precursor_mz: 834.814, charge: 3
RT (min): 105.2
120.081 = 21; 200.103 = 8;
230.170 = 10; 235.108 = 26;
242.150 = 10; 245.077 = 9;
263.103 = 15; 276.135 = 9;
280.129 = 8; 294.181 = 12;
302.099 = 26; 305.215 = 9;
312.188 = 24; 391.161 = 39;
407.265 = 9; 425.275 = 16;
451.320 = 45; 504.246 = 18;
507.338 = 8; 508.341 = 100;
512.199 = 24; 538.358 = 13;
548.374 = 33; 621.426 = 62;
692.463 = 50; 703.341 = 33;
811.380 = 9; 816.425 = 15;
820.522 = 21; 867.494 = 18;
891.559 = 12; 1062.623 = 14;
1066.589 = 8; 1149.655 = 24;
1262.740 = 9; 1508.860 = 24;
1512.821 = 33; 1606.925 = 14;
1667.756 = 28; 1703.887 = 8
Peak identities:
ion	m/z
y1	451.320
y2	508.341
y3	621.426
y4	692.463
y5	820.522
y6	891.559
y8	1062.623
y9	1149.655
y10	1262.740
b2	263.103
b3	391.161
b4	504.246
b6	703.341
b7	816.425
a2	235.108
int. QA	200.103
int. QL	242.150
int. FQ	276.135
int. LPLT	425.275
int. PLTLL	538.358
imm F	120.081
intact tag	305.215
Likeliest peptide: DFQLQALPLTLLSGNAQALGK[+304.2071]
Estimated confidence: 0.99
Not ruled out: -
Modifications: a TMTpro tag on K21
Calculated monoisotopic mass: 2501.4178 Da

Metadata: Sample from Rattus norvegicus. Sample details: material: hippocampus; time: young adult (8 weeks old at start); tmt mix: ethanol gavage and water gavage rats; fraction: 15. Cleaved with trypsin. Acquired on Q Exactive HF.